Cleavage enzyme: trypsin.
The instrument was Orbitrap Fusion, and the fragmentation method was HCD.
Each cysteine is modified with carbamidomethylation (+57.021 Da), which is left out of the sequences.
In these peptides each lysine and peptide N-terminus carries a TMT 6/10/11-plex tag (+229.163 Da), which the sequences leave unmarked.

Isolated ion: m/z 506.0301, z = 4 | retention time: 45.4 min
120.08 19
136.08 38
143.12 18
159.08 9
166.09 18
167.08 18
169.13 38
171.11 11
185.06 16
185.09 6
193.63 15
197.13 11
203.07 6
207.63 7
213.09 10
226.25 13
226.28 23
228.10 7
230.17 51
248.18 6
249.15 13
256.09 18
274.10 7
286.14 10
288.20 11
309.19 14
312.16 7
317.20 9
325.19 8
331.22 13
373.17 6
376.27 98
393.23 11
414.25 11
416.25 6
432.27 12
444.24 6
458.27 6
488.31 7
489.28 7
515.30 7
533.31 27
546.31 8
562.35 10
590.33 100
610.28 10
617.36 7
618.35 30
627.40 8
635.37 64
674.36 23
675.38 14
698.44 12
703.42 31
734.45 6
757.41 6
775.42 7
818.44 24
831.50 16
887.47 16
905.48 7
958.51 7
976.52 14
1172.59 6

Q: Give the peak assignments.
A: internal GL-CO = 143.12, internal TG = 159.08, internal PV-CO = 169.13, internal GL = 171.11, internal DS-H2O = 185.06, internal DP-CO = 185.09, internal PV = 197.13, internal DS = 203.07, internal DP = 213.09, tag ion = 230.17, internal DSA-H2O = 256.09, internal DSA = 274.10, internal GLD = 286.14, internal VDP = 312.16, internal PVQ = 325.19, b1 = 331.22, internal GLDS = 373.17, y1 = 376.27, b2-H2O = 414.25, y5(2+) = 416.25, b2 = 432.27, b3-H2O = 515.30, b3 = 533.31, b4 = 590.33, y3-H2O = 617.36, y3-NH3 = 618.35, y3 = 635.37, b5 = 703.42, b6 = 818.44, y5 = 831.50, b7-H2O = 887.47, b7 = 905.48, b8-H2O = 958.51, b8 = 976.52, b10-H2O = 1172.59

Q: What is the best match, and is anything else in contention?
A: TTTGLDSAVDPVQMK (very strong, 99%)

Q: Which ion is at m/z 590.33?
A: The peak at m/z 590.33 is assigned to b4, which represents the first 4 residues (TTTG), charge 1+.

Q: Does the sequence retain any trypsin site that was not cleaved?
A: Missed cleavages: none.